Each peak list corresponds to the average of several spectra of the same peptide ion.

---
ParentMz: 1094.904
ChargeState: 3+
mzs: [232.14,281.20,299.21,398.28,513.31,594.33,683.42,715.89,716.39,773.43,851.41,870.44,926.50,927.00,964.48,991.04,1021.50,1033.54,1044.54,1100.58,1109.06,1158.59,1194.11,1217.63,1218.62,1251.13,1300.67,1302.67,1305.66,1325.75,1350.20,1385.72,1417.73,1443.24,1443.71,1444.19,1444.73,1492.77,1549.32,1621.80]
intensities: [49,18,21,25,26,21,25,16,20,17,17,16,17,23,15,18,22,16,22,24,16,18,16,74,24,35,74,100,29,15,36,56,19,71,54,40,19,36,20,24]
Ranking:
- GKLVDAVVNAVEHYN(+0.98)EIKPQLLTTGGTSDGR [99%]
Elemental formula: C142H232N40O49 | Theoretical neutral mass: 3281.6892 Da | Bond coverage: 17 of 30 | Organism: Escherichia coli | Stretches of unproven order: G1-K2, H13-E16, P19-L21, T23-D29, G30-R31
Fragment ions: 232.14: y2, 281.20: b3-H2O, 299.21: b3, 398.28: b4, 513.31: b5, 683.42: b7, 715.89: y14^2, 716.39: y14^2 M+1, 851.41: y9, 870.44: b16^2, 927.00: b17^2, 964.48: y10, 991.04: b18^2, 1044.54: y19^2, 1109.06: y20^2, 1158.59: y21^2, 1194.11: y22^2, 1251.13: y23^2, 1300.67: y24^2, 1302.67: y13, 1350.20: y25^2, 1385.72: y26^2, 1443.24: y27^2, 1492.77: y28^2, 1549.32: y29^2

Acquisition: Material from Escherichia coli was analysed. MS/MS fragmentation: HCD.